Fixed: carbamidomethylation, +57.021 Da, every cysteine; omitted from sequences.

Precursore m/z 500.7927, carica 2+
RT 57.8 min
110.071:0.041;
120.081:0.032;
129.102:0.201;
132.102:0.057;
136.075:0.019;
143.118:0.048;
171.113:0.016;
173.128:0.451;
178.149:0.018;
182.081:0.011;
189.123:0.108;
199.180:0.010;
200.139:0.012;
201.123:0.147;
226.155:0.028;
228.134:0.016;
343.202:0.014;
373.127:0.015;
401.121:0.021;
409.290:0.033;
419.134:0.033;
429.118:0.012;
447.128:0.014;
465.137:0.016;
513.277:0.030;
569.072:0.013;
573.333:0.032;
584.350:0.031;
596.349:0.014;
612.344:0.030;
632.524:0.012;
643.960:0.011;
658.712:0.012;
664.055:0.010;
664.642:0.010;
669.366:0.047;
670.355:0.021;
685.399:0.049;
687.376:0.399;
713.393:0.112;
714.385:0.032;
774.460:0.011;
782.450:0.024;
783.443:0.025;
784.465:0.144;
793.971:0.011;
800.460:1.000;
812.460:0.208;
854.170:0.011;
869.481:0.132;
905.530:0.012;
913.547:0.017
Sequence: SLNLRDLGL
Match probability: 65%
Close rivals: SLLNRDLGL 30%
The order of two neighbouring residues is in doubt.
Measured neutral mass: 999.571 Da
Ion assignments for the leading candidate: y1 = 132.102, y2 = 189.123, y5 = 573.333, y7 = 800.460, y8 = 913.547, b2 = 201.123, b5 = 584.350, b7 = 812.460, b8 = 869.481, y2-H2O = 171.113, y7-H2O = 782.450, a2 = 173.128, a7 = 784.465, internal LN-CO = 200.139, internal LN = 228.134

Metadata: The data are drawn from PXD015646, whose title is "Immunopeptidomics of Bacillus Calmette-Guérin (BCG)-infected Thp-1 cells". The sample: organism: Homo sapiens infected with Mycobacterium bovis BCG; strain: THP-1; material: macrophage-like cells (PMA-differentiated); treatment: infection with BCG-GFP; extract: HLA class I-bound peptides (W6/32 immunoprecipitation); fraction: pooled even HPLC fractions. Protease treatment was omitted before the peptides were measured. The peptides were measured on Orbitrap Fusion Lumos.